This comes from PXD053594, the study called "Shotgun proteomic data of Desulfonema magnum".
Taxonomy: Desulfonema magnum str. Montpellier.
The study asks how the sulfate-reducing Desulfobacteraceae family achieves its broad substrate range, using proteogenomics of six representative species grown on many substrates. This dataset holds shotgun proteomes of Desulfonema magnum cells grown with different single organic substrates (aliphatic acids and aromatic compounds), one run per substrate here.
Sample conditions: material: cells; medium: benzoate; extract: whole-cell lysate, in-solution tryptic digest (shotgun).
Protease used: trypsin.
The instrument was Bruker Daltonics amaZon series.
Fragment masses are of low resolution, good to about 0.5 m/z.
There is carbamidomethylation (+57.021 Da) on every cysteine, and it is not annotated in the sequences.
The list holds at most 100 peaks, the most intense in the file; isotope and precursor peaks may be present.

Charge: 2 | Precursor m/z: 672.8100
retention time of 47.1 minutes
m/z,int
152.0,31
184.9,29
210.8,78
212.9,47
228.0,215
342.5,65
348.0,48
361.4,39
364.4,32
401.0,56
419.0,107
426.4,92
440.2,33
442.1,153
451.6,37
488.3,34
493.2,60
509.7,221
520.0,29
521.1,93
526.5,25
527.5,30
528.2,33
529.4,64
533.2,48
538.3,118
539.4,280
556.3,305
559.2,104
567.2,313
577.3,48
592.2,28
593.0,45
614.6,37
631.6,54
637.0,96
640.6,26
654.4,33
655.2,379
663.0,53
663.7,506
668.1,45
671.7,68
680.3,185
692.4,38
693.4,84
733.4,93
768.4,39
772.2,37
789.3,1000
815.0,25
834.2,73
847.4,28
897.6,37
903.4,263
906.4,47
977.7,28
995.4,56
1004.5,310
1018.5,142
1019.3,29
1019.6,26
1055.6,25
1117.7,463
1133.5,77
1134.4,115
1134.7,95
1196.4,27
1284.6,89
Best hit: VQITNPDSAEDR, confident
Mass error: -19.5 ppm; Matched intensity: 53%; Bond coverage: 8 of 11; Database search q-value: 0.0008; Residues the ladder does not order: V1-Q2, S8-A9, D11-R12
Ion assignments: 419.0: y3 | 577.3: y5 | 692.4: y6 | 789.3: y7 | 903.4: y8 | 1004.5: y9 | 1117.7: y10 | 228.0: b2 | 442.1: b4 | 556.3: b5 | 768.4: b7 | 1055.6: b10 | 772.2: y7-NH3 | 538.3: b5-H2O | 539.4: b5-NH3 | 528.2: a5 | 559.2: y5-H2O or y10(2+) | 663.7: prec-H2O(2+)